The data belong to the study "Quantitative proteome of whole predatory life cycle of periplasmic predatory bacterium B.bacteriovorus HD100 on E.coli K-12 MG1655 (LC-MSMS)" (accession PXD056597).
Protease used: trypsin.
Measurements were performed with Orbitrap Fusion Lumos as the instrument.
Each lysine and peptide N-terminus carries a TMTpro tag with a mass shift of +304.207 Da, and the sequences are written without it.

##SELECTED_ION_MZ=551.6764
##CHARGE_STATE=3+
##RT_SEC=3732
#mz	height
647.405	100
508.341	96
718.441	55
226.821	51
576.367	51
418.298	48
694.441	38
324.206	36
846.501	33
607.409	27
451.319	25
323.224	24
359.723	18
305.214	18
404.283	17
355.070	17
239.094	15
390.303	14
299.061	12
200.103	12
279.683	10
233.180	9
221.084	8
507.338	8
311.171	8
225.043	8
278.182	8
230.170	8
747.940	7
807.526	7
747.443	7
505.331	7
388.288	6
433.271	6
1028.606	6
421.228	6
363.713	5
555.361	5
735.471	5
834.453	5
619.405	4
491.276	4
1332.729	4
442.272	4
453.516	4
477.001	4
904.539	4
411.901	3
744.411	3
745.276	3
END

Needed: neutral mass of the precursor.
Result 1652.007 Da; calc: (m/z − 1.00728) × 3.

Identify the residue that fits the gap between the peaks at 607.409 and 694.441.
The difference is 87.032, which corresponds to serine (S), residue mass 87.032.

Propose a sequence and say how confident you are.
VTAAAQLSVGK 99%

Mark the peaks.
451.319 y1 | 508.341 y2 | 607.409 y3 | 694.441 y4 | 807.526 y5 | 404.283 b1 | 505.331 b2 | 576.367 b3 | 647.405 b4 | 718.441 b5 | 846.501 b6 | 1028.606 b8-H2O | 200.103 int. AQ | 305.214 cleaved tag

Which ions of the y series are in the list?
y1, y2, y3, y4 and y5.

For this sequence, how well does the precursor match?
We calculate m/z 551.6779, so the error is -2.7 ppm.

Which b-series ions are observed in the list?
b1, b2, b3, b4, b5 and b6.